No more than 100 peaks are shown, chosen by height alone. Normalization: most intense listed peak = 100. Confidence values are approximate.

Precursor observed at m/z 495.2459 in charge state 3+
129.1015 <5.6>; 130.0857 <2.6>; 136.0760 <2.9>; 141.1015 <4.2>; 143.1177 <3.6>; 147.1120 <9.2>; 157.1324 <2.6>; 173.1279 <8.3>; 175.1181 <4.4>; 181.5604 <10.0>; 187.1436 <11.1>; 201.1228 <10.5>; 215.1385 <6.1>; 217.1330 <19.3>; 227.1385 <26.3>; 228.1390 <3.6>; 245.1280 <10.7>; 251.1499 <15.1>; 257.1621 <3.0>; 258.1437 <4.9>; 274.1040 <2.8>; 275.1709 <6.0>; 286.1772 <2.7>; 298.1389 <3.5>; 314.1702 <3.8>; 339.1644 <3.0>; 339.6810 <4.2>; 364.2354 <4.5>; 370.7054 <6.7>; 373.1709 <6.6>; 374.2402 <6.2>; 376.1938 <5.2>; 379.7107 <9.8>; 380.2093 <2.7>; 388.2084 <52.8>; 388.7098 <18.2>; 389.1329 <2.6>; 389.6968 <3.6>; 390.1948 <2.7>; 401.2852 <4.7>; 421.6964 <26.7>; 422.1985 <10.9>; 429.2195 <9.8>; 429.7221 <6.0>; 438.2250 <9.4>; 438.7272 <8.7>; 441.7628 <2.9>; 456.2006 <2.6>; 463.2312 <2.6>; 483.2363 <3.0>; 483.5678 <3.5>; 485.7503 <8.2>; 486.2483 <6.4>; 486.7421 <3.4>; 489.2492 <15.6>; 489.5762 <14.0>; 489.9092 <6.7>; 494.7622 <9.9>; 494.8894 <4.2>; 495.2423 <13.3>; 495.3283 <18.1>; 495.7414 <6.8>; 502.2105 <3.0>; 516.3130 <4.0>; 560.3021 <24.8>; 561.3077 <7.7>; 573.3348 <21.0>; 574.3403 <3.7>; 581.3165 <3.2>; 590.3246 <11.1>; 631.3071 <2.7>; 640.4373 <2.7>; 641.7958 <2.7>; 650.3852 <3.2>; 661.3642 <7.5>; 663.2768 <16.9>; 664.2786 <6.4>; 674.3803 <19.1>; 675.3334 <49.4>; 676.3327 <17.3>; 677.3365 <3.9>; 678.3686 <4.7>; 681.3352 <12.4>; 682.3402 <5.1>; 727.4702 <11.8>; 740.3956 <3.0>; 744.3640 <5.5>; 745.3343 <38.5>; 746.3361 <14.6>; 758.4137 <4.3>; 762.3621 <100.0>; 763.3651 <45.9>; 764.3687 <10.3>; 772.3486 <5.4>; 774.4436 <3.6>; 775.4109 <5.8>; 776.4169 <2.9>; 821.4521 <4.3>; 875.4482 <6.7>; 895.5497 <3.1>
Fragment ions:
175.12  y1
401.29  y3
516.31  y4
573.33  y5
674.38  y6
821.45  y7
663.28  b5
456.20  b7++
495.24  precursor+++
574.34  y5 iso1
664.28  b5 iso1
Peptide call: K[+57.0215]TSC[+57.0215]EFTGDILR 25% or [+57.0215]-KTSC[+57.0215]EFTGDILR 10%

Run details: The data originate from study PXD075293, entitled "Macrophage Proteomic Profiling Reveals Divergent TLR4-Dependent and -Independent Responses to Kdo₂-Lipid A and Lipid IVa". The sample material stems from Mus musculus. Cleavage enzyme: trypsin. For these measurements the instrument was LTQ Orbitrap Elite and fragmentation was done by HCD.